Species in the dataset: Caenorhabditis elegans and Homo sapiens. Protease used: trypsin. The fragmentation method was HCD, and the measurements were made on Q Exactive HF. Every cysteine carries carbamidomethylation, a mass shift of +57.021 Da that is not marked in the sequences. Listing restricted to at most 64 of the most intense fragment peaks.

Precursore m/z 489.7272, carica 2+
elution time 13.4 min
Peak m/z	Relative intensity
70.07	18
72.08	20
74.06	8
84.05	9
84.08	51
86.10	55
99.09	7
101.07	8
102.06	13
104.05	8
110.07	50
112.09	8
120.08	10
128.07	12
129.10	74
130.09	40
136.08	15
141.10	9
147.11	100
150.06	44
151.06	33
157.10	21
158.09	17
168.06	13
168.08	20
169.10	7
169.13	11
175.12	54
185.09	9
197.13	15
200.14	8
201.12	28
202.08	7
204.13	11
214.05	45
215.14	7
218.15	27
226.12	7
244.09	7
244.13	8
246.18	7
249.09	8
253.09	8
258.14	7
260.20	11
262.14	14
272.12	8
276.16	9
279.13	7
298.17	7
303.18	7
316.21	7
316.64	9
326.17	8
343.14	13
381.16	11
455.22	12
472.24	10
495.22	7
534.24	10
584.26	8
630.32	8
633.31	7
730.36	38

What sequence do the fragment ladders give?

Converting the precursor at m/z 489.7272 (2+) to neutral mass gives 977.440 Da.

Starting from water plus a proton (19.018), the y series reads from the C-terminus:
y1 147.11: +128.09 = K
y2 276.16: +129.05 = E
y4 534.24: +258.08 = perhaps E + E
y5 633.31: +99.07 = V
y6 730.36: +97.05 = P
From the last y ion to the whole peptide (MH+): 248.09 = perhaps M(+15.99) + T (order unknown)

Combined: [gap 248.09]PV[gap 258.08]EK. These steps give only the mass of each gap.

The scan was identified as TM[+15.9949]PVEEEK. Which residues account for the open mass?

248.09 = TM[+15.9949] (calculated 248.083)
258.08 = EE (calculated 258.085)
The whole peptide comes to 977.438 Da, against 977.440 measured.

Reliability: confident
Annotation: 70.07 [imm. P], 72.08 [imm. V], 74.06 [a1], 84.05 [imm. E-H2O], 84.08 [imm. K-NH3], 102.06 [imm. E], 104.05 [imm. M], 129.10 [y1-H2O], 130.09 [y1-NH3], 147.11 [y1], 185.09 [b2-CH4SO], 249.09 [b2], 258.14 [y2-H2O], 276.16 [y2], 326.17 [int. PVE], 455.22 [int. PVEE], 534.24 [y4], 584.26 [int. PVEEE], 633.31 [y5], 730.36 [y6]